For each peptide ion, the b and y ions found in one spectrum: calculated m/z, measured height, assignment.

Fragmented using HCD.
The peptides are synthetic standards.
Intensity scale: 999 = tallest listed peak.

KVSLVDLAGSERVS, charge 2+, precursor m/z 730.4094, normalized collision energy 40
106.050 14 y1
205.118 15 y2
228.171 166 b2
315.203 115 b3
361.219 250 y3
428.287 55 b4
490.262 58 y4
527.355 36 b5
577.294 58 y5
634.315 303 y6
642.382 36 b6
705.353 427 y7
818.437 999 y8
933.464 612 y9
1032.532 415 y10
1099.599 82 b11
1145.616 178 y11
1232.648 598 y12
1331.717 139 y13

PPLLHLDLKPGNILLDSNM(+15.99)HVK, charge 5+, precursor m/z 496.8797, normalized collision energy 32
147.113 799 y1
192.124 51 y3++
195.113 55 b2
246.181 479 y2
265.641 79 y4++
279.674 478 b5++
308.197 252 b3
322.663 133 y5++
336.216 89 b6++
366.179 766 y6++
383.240 378 y3
393.729 421 b7++
421.281 635 b4
423.692 324 y7++
432.587 281 b12+++
450.271 167 b8++
470.282 647 b13+++
480.234 385 y8++
485.254 151 y13+++
507.977 202 b14+++
530.276 277 y4
536.776 372 y9++
545.671 84 b15+++
558.340 611 b5
584.014 160 b16+++
591.356 387 b11++
644.318 353 y5
648.377 559 b12++
671.424 101 b6
704.919 843 b13++
727.377 328 y13++
731.350 530 y6
761.461 324 b14++
786.451 207 b7
791.424 84 y14++
846.377 999 y7
875.517 103 b16++
899.535 236 b8
959.461 687 y8
1027.630 114 b9
1072.546 140 y9

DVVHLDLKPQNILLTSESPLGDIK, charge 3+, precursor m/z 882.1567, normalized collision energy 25
147.113 114 y1
215.103 162 b2
226.119 53 b4++
260.197 314 y2
314.171 70 b3
375.224 36 y3
432.245 105 y4
451.230 360 b4
509.290 16 b9++
523.772 16 y10++
545.329 13 y5
564.314 308 b5
573.319 49 b10++
580.314 35 y11++
630.341 125 b11++
642.382 290 y6
679.341 244 b6
686.883 791 b12++
693.398 27 y13++
729.414 593 y7
743.425 999 b13++
750.419 12 y14++
792.425 356 b7
799.967 878 b14++
814.449 15 y15++
850.491 419 b15++
858.457 287 y8
862.975 269 y16++
894.007 151 b16++
920.520 153 b8
927.023 72 y17++
945.489 498 y9
958.528 188 b17++
983.565 174 y18++
1002.044 188 b18++
1041.078 241 y19++
1046.536 859 y10
1097.620 270 y20++
1107.112 32 b20++
1135.623 14 b21++
1145.631 34 b10
1159.620 536 y11
1166.150 186 y21++
1193.137 191 b22++
1215.684 23 y22++
1249.679 74 b23++
1259.674 12 b11
1272.705 377 y12
1372.758 32 b12
1385.789 35 y13
1485.842 15 b13
1499.832 29 y14
1724.943 19 y16

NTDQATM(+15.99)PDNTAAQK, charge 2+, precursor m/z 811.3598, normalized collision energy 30
147.113 53 y1
216.098 176 b2
275.171 56 y2
331.125 62 b3
346.208 105 y3
417.246 68 y4
459.183 92 b4
496.229 14 y9++
518.293 44 y5
530.221 113 b5
546.753 12 y10++
582.272 11 y11++
631.268 52 b6
632.336 93 y6
646.301 17 y12++
703.814 12 y13++
747.363 41 y7
754.338 10 y14++
778.304 63 b7
844.416 999 y8
991.451 186 y9
1092.499 285 y10
1163.536 187 y11
1291.595 30 y12
1406.622 41 y13

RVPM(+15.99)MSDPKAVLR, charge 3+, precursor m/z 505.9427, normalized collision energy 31
175.119 34 y1
177.118 3 b3++
250.636 19 b4++
256.177 22 b2
288.203 13 y2
293.705 35 y5++
316.156 3 b5++
342.232 999 y6++
359.672 6 b6++
387.271 34 y3
399.745 4 y7++
443.261 4 y8++
458.309 271 y4
465.712 1 b8++
500.265 46 b4
508.781 2 y9++
565.278 6 b10++
582.299 1 y10++
586.404 95 y5
614.812 3 b11++
630.826 6 y11++
631.305 13 b5
671.354 3 b12++
680.360 2 y12++
683.456 43 y6
718.337 4 b6
798.483 9 y7
833.364 266 b7
885.515 6 y8
1016.556 2 y9

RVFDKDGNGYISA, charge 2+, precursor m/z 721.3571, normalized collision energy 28
177.087 213 y2
256.177 104 b2
290.171 120 y3
403.245 107 b3
518.272 358 b4
576.775 586 b10++
633.317 999 b11++
646.367 147 b5
676.833 499 b12++
761.394 276 b6
924.442 139 y9
932.458 122 b8
989.480 159 b9
1152.543 225 b10

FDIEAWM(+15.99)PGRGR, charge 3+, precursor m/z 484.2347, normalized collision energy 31
175.119 133 y1
232.140 25 y2
263.103 535 b2
271.662 70 y5++
345.179 32 y6++
376.187 31 b3
438.219 255 y7++
473.737 647 y8++
538.259 901 y9++
542.316 122 y5
594.801 999 y10++
652.314 748 y11++

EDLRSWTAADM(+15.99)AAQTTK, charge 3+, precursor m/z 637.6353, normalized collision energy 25
147.113 489 y1
248.160 137 y2
349.208 329 y3
383.692 253 y7++
441.205 380 y8++
444.714 204 b7++
476.724 328 y9++
477.267 148 y4
480.233 218 b8++
512.242 133 y10++
514.262 93 b4
515.751 340 b9++
548.304 724 y5
573.265 287 b10++
601.294 113 b5
619.341 999 y6
646.782 256 b11++
766.376 479 y7
787.373 640 b6
833.914 123 y15++
881.403 810 y8
888.421 472 b7
952.440 350 y9
959.458 741 b8
1023.478 232 y10
1030.495 392 b9
1145.522 240 b10

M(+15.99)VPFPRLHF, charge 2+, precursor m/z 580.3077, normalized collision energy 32
166.086 47 y1
247.111 104 b2
303.145 16 y2
335.195 10 y5++
408.729 10 y6++
457.256 177 y7++
669.383 228 y5
816.452 57 y6
857.470 19 b7
913.504 999 y7
1012.573 15 y8

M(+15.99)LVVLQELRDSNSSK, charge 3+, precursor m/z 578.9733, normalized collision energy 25
147.113 14 y1
261.127 215 b2
321.177 4 y3
360.195 225 b3
397.194 3 y7++
453.736 34 y8++
459.264 26 b4
518.257 21 y9++
522.252 15 y5
572.348 6 b5
582.286 112 y10++
607.334 5 b10++
637.279 6 y6
638.828 300 y11++
688.362 877 y12++
700.406 2 b6
737.897 999 y13++
751.388 3 b13++
794.439 100 y14++
829.449 4 b7
1035.506 4 y9